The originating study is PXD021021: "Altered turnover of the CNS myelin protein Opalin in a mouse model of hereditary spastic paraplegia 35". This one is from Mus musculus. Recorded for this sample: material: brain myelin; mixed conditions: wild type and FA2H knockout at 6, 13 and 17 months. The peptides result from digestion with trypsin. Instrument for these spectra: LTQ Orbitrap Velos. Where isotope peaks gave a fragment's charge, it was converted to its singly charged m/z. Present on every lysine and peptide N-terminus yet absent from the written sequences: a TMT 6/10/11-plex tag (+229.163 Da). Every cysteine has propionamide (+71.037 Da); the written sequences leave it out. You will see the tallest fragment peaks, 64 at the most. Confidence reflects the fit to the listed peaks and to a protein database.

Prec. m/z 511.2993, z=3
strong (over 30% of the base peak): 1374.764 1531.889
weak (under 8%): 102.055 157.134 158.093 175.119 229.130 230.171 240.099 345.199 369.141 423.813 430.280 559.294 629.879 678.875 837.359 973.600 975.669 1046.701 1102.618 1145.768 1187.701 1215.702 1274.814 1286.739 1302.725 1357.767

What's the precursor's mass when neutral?
1530.876 Da, where the mass equals 3 times (m/z − 1.00728).

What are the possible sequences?
DVDKGELAAR (high)

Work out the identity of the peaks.
y1 175.119, y4 430.280, y7 973.600, y9 1187.701, b1 345.199, b3 559.294, b6 1102.618, b7 1215.702, b8 1286.739, b9 1357.767, y1-NH3 158.093, y2-NH3 229.130, precursor 1531.889, imm. E 102.055, whole tag 230.171

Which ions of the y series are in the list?
y1, y4, y7 and y9.